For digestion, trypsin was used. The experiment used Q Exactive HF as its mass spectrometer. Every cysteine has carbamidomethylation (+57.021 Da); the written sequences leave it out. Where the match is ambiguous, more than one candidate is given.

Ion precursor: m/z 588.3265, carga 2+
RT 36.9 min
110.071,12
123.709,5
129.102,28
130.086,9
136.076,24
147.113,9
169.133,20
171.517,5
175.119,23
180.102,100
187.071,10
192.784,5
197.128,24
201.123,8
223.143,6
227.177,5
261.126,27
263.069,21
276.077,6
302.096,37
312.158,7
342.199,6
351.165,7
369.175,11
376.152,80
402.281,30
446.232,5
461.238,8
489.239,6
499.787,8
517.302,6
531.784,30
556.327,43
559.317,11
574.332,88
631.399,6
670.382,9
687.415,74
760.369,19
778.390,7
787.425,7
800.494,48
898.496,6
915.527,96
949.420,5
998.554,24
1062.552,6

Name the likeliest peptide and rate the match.
IM[Oxidation]DLLGDRVK, probability 99%

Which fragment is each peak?
ion	m/z
y8	915.527
y5	574.332
b3	376.152
y6	687.415
y7	800.494
y5-H2O	556.327
y3	402.281
y9(2+)	531.784
y1-H2O	129.102
b2	261.126
y9-CH4SO	998.554
b2-CH4SO	197.128
int M[Oxidation]D	263.069
y1-NH3	130.086
y1	147.113
y6-NH3	670.382
a4	461.238
y9-CH4SO(2+)	499.787
b4	489.239
int DLL	342.199
y8-NH3	898.496
y9	1062.552
y4	517.302
int LL	227.177